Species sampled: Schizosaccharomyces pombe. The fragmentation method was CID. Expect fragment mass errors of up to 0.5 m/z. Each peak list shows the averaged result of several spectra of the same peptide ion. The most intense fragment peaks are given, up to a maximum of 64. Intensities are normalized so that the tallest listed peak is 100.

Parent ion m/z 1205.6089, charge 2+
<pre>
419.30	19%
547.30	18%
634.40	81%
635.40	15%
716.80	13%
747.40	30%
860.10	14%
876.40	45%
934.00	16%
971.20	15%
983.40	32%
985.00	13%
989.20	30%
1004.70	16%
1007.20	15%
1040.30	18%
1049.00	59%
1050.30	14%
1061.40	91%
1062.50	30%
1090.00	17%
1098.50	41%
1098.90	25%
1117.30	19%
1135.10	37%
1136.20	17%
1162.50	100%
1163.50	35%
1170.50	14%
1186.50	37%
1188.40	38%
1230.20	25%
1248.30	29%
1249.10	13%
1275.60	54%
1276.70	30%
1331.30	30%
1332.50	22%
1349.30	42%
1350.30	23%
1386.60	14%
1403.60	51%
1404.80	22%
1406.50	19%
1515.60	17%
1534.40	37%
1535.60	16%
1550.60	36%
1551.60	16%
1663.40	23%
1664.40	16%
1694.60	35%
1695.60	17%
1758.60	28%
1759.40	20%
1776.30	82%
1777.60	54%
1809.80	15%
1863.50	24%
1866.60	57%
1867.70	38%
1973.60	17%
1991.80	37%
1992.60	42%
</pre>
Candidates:
* TIVMVGDGSFQLTGQEISQMIR - near certain, 99%
Intensity explained: 66%
From protein: Probable pyruvate decarboxylase Pdc101 (pdc101, Q92345)
Protein's organism: Schizosaccharomyces pombe
Order not fixed by the main ion series: T1-I2, G8-S9, M20-R22
Peak assignments:
- 419.30: y3
- 547.30: y4
- 634.40: y5
- 747.40: y6
- 876.40: y7
- 1061.40: y9
- 1162.50: y10
- 1275.60: y11
- 1403.60: y12
- 1550.60: y13
- 1694.60: y15
- 1809.80: y16
- 1866.60: y17
- 934.00: y17 2+
- 983.40: y18 2+
- 1049.00: y19 2+
- 1098.50: y20 2+
- 860.10: b9
- 1007.20: b10
- 1248.30: b12
- 1349.30: b13
- 1406.50: b14
- 1534.40: b15
- 1991.80: b19
- 1386.60: y12-NH3
- 989.20: b10-H2O
- 1117.30: b11-H2O
- 1758.60: b17-H2O
- 635.40: y5 iso1
- 1062.50: y9 iso1
- 1163.50: y10 iso1
- 1276.70: y11 iso1
- 1350.30: b13 iso1
- 1535.60: b15 iso1
- 1551.60: y13 iso1
- 1695.60: y15 iso1
- 1759.40: b17-H2O iso1
- 1867.70: y17 iso1